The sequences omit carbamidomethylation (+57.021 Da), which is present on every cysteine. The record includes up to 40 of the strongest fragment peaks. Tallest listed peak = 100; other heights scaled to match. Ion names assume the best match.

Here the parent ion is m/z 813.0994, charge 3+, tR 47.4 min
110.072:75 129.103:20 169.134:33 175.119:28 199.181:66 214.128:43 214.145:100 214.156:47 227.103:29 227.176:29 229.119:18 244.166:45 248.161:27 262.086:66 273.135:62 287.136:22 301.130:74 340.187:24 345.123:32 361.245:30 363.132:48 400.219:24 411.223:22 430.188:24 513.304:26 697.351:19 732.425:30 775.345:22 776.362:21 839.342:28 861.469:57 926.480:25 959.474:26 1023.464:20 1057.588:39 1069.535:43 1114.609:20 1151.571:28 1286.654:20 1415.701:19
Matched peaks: 199.181 a2; 861.469 y8; 1057.588 y10; 732.425 y7; 361.245 y3; 227.176 b2; 248.161 y2; 513.304 b6; 340.187 PEL internal; 411.223 APEL internal; 287.136 TGGA internal; 1286.654 y13; 129.103 y1-H2O; 1114.609 y11; 1415.701 y14
Best match: IITGGAPELAVEGN[+0.9840]GPVESNAVLTK
Match confidence: 85%
Modified residues: deamidation on N14
Monoisotopic mass: 2436.2748 Da
Precursor error: +0.7 ppm
Intensity explained: 32%
Bonds covered: 10 of 24
Source protein: Cleavage stimulation factor subunit 3 (CSTF3, Q12996)
Position in protein: 658-682
Precursor neutral mass: 2436.276 Da

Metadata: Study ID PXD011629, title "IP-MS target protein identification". Sample details: material: SDS-PAGE gel band of immunoprecipitate; treatment: immunoprecipitation with monoclonal antibody; extract: antibody pull-down, in-gel digest. The digest was prepared with trypsin. Fragment ions were generated by HCD.